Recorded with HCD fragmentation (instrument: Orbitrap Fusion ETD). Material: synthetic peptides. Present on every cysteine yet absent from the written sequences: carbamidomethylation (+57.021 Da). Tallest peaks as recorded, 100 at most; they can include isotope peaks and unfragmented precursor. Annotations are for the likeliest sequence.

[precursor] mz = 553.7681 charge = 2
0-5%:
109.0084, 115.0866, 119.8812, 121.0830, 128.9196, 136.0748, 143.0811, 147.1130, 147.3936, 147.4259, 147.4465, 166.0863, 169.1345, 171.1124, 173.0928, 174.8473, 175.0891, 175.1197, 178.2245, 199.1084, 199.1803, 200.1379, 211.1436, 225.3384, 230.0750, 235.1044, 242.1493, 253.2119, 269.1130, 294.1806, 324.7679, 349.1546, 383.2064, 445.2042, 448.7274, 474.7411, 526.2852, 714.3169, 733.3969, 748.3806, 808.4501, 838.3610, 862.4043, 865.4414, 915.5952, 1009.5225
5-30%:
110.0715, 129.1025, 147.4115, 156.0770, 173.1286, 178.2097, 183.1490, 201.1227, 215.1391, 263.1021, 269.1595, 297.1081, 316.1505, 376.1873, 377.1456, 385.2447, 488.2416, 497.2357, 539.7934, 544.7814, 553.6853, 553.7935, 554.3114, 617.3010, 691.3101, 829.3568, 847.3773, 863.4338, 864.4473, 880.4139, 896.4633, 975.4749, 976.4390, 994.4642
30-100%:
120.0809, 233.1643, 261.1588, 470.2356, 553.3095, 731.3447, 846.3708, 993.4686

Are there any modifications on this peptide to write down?
The answer is no.

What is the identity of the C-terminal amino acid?
Histidine, symbol H.

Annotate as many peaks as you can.
110.0715 H immonium, 120.0809 F immonium, 121.0830 F immonium isotope, 156.0770 y1, 230.0750 int DN, 233.1643 a2, 235.1044 int FS, 261.1588 b2, 263.1021 int FD, 269.1595 y2, 349.1546 int NFS, 376.1873 b3, 377.1456 int FDN, 383.2064 y3, 470.2356 y4, 617.3010 y5, 714.3169 y6-NH3, 731.3447 y6, 829.3568 y7-NH3, 838.3610 b7, 846.3708 y7, 847.3773 y7 isotope

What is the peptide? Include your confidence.
IFDNFSNLH
Reliability: 0.99

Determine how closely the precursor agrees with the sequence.
Theoretical m/z = 553.7669, thus error = +2.2 ppm.